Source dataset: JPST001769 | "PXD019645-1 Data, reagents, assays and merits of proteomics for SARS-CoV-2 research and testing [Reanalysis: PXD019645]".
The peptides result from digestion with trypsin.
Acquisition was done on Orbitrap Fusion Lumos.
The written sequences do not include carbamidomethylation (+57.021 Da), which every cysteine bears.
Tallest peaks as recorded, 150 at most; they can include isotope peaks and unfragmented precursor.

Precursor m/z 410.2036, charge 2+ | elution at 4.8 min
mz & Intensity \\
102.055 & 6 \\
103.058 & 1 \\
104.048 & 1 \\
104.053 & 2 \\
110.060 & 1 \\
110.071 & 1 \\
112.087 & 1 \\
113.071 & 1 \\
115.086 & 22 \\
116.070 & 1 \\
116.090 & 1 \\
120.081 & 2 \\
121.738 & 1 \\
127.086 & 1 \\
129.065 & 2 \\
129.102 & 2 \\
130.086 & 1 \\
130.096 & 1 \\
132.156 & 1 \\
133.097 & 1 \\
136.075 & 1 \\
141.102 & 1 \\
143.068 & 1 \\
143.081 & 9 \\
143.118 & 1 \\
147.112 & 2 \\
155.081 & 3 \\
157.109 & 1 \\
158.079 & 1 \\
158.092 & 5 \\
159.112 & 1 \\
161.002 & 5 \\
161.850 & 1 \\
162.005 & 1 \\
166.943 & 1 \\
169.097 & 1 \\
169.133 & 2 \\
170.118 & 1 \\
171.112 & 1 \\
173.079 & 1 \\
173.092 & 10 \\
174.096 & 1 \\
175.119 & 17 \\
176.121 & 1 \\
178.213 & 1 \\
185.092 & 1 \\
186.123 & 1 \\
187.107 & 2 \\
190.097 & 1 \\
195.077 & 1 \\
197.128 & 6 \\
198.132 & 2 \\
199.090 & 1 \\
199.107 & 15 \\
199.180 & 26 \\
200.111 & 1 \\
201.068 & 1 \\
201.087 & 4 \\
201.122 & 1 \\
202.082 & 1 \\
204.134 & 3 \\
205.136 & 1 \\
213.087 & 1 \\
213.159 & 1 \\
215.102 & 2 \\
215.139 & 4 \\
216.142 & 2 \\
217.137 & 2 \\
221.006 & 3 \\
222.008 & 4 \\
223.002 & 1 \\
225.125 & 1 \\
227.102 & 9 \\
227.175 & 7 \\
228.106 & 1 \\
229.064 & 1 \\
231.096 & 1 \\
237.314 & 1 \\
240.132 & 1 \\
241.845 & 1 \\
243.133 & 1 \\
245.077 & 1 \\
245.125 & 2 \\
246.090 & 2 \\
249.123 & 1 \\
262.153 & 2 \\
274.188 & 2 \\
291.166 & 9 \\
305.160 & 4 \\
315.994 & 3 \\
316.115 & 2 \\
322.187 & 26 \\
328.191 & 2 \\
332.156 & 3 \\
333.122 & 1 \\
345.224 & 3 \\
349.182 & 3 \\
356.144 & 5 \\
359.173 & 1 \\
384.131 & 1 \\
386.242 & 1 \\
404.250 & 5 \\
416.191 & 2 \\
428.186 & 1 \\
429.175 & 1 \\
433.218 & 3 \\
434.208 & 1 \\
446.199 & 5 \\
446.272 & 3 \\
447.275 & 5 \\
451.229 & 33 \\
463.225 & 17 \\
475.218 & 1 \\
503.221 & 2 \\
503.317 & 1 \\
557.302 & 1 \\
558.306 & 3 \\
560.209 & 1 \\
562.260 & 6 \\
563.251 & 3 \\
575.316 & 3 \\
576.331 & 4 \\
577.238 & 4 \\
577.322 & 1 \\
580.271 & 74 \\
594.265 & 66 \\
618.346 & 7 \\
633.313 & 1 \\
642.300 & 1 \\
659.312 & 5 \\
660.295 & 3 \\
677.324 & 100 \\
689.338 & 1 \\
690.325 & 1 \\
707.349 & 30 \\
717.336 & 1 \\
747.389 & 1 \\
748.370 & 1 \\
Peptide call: AAPEEFR
Certainty: 0.99
Molecular formula: C36H54N10O12; Share of listed intensity explained: 52%; Bonds covered: 5 of 6; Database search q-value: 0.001; Measured neutral mass: 818.393 Da
Annotation: y5 677.32, y4 580.27, y3 451.23, y2 322.19, a2 115.09, y1 175.12, internal PE-CO 199.11, internal PE 227.10, b2 143.08, y4-H2O 562.26, immonium E 102.06, y1-NH3 158.09, y5-H2O 659.31, internal PEE 356.14, y2-NH3 305.16, y3-H2O 433.22, y5-NH3 660.30, immonium F 120.08, y1 M+1 176.12, immonium R-NH3 112.09, internal PE-CO M+1 200.11, y1-H2O 157.11, internal AP 169.10, internal PE M+1 228.11, immonium E M+1 103.06, a2 M+1 116.09, internal AP-CO 141.10, b3 240.13